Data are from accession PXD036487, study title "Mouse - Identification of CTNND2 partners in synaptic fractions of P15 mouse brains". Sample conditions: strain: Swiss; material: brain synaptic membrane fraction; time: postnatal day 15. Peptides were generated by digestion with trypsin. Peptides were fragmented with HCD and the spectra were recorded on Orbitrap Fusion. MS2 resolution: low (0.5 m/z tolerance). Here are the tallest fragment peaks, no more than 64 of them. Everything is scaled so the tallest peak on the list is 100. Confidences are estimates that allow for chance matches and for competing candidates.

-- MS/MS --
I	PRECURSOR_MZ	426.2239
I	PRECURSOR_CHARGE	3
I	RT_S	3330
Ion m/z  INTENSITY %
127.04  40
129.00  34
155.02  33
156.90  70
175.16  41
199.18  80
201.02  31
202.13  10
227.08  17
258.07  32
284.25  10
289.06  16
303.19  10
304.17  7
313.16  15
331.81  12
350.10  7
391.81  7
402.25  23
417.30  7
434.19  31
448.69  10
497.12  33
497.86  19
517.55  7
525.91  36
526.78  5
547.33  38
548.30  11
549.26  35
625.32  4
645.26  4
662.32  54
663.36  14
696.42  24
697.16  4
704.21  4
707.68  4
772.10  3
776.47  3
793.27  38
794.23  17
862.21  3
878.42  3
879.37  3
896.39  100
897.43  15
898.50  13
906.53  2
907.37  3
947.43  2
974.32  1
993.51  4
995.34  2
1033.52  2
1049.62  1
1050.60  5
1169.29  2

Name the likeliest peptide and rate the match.
LLGPCMDIMKR - 0.99

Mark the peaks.
175.16	y1 +R
303.19	y2 +K
434.19	y3 +M
547.33	y4 +I
662.32	y5 +D
331.81	y5(2+)
793.27	y6 +M
896.39	y7 +C
448.69	y7(2+)
993.51	y8 +P
497.12	y8(2+)
1050.60	y9 +G
525.91	y9(2+)
227.08	b2 +LL
284.25	b3 +G
974.32	b9
645.26	y5-NH3
878.42	y7-H2O
199.18	a2
548.30	y4 M+1
663.36	y5 M+1
794.23	y6 M+1
897.43	y7 M+1

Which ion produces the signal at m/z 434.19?
That peak, m/z 434.19, is y3: the last 3 residues (MKR), charge 1+.

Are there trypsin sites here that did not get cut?
It contains 1, located after K10.

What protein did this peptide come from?
cAMP-dependent protein kinase type II-alpha regulatory subunit (Prkar2a, P12367), residues 367 to 377.